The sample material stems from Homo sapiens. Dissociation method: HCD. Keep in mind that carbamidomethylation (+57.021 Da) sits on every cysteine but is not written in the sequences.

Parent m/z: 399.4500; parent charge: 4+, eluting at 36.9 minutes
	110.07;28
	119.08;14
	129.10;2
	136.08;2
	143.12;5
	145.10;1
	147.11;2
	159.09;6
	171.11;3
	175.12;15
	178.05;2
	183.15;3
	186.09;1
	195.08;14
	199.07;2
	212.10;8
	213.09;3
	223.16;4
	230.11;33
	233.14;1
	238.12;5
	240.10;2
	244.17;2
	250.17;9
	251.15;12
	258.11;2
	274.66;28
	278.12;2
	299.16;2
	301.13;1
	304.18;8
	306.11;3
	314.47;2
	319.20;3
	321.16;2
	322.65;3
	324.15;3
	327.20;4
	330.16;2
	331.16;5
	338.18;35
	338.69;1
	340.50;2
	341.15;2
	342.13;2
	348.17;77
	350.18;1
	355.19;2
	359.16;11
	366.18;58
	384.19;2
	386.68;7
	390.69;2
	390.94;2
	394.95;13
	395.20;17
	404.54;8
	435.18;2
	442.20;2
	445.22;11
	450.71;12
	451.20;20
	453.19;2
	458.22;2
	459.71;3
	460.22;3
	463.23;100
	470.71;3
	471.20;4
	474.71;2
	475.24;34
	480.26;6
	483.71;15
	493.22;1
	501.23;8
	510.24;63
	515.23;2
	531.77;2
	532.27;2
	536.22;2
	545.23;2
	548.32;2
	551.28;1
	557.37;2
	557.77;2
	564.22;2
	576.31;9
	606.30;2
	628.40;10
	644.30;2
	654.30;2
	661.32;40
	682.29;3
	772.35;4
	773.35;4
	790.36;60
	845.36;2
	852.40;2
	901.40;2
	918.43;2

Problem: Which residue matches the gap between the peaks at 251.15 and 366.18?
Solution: The spacing comes out at 115.03. That corresponds to aspartate (D), residue mass 115.03.

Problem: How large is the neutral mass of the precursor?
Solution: The m/z less the proton mass (1.00728), all multiplied by 4, is 1593.771 Da.

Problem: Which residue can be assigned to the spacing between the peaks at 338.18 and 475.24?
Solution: For a gap of 137.06, the match is histidine (H), with residue mass 137.06.

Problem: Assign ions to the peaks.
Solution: y1 +R (175.12), y2 +Y (338.18), y3 +H (475.24), y3^2 (238.12), y4 +W (661.32), y4^2 (331.16), y5 +E (790.36), y6 +Q (918.43), y6^2 (459.71), y7^2 +T (510.24), y7^3 (340.50), b2 +HL (251.15), b3 +D (366.18), b4 +P (463.23), b5 +I (576.31), y2-NH3 (321.16), y3-NH3 (458.22), y4-NH3 (644.30), y4-NH3^2 (322.65), y5-H2O (772.35), y5-H2O^2 (386.68), y6-NH3 (901.40), y6-H2O^2 (450.71), y6-NH3^2 (451.20), y7-H2O^2 (501.23), y8-H2O^2 (557.77), y9-H2O^2 (606.30), b2-H2O (233.14), b3-H2O (348.17), b4-H2O (445.22), a2 (223.16), a5 (548.32), precursor-H2O^4 (394.95), TQ-H2O internal (212.10), DP internal (213.09), TQ internal (230.11), QE-H2O internal (240.10), QE internal (258.11), HY internal (301.13), TQE-H2O internal (341.15), TQE internal (359.16), EWH-H2O internal (435.18), EWH internal (453.19), TQEW internal (545.23), imm. H (110.07), imm. Y (136.08), imm. W (159.09), precursor-H2O^4 13C (395.20), y6^2 13C (460.22)

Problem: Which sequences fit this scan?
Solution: HLDPITQEWHYR (0.99)

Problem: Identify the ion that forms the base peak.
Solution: At m/z 463.23 the ion is b4, which denotes the first 4 residues (HLDP), charge 1+.

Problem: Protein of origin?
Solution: Oxysterol-binding protein-related protein 5 (OSBPL5, Q9H0X9), residues 697 to 708.